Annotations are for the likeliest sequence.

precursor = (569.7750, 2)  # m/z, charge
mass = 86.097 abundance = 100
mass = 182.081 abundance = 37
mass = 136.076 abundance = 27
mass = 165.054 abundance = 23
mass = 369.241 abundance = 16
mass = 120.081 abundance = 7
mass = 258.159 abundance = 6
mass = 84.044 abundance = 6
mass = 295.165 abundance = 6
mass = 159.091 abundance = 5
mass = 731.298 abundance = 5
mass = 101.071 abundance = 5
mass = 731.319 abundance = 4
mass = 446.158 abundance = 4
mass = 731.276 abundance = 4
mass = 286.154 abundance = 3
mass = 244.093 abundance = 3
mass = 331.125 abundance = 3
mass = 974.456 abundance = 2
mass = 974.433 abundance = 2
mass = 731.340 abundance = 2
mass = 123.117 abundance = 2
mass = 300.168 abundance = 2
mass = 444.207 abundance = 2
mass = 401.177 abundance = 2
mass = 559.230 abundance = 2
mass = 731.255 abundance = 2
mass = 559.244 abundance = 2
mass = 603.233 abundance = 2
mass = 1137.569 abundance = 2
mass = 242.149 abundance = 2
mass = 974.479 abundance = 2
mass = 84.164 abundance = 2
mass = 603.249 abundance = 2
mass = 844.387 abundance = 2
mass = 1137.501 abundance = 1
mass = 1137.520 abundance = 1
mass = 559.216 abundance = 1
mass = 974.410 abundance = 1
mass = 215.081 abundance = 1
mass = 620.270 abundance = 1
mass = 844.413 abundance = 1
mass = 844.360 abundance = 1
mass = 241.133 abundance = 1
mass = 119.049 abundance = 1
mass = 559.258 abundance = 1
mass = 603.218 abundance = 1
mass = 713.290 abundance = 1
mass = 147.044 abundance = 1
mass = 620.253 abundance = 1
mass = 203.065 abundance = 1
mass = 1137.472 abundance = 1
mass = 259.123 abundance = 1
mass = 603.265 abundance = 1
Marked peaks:
  182.081 y1
  295.165 y2
  286.154 b2
  401.177 b3
  603.233 b5
  731.298 b6
  844.387 b7
  713.290 b6-18
  258.159 a2
  203.065 int(DS)
  242.149 int(QL)
  244.093 int(DQ)
  331.125 int(SDQ)
  444.207 int(SDQL)
  84.044 imm Q-17
  86.097 imm L/I
  101.071 imm Q
  136.076 imm Y
  159.091 imm W
Candidate: WVDSDQLLY 0.99
Molecular formula: C53H75N11O17
Calculated monoisotopic mass: 1137.5342 Da
Precursor mass error: +1.1 ppm
Cleavages seen: 6 of 8
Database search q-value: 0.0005

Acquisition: In terms of species, the sample is from Homo sapiens. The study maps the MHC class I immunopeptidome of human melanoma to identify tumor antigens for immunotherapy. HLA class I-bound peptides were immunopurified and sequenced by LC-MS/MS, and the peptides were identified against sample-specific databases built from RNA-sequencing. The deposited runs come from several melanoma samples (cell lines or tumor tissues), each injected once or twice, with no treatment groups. Recorded for this sample: extract: MHC class I immunoprecipitated peptides. Data were acquired on peptides that had not been treated with a protease. Acquisition was done on orbitrap.